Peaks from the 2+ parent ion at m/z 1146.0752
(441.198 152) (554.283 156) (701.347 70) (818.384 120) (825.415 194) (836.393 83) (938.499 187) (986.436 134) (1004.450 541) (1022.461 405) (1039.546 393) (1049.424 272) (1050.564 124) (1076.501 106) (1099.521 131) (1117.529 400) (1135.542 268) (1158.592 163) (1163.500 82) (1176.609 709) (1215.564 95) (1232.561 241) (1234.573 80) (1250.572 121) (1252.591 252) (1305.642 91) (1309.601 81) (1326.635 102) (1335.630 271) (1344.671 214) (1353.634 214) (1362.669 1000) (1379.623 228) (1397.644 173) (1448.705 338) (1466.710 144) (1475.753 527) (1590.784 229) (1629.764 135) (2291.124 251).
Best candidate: [-17.0265]-QSELIFDIGEHTLYGTYPPK (very strong)
Chemical formula: C107H155N23O33
Monoisotopic mass: 2290.1158 Da
Precursor mass error: +8.8 ppm
Share of listed intensity explained: 59%
Bond coverage: 10 of 19
Protein: Spore cortex-lytic enzyme pre-pro-form (sleC, Q188Z5)
Taxon: Clostridioides difficile
Measured neutral mass: 2290.136 Da
Fragment ions: b4 441.198; b5 554.283; b6 701.347; y7 825.415; y8 938.499; y9 1039.546; y10-H2O 1158.592; y10 1176.609; b11-H2O 1234.573; b11 1252.591; y11 1305.642; b12-H2O 1335.630; y12-H2O 1344.671; b12 1353.634; y12 1362.669; b13-H2O 1448.705; b13 1466.710; y13 1475.753; y14 1590.784; precursor 2291.124

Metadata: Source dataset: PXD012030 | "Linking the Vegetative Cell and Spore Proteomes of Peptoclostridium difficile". The analysed material came from Clostridioides difficile 630. Protease used: trypsin.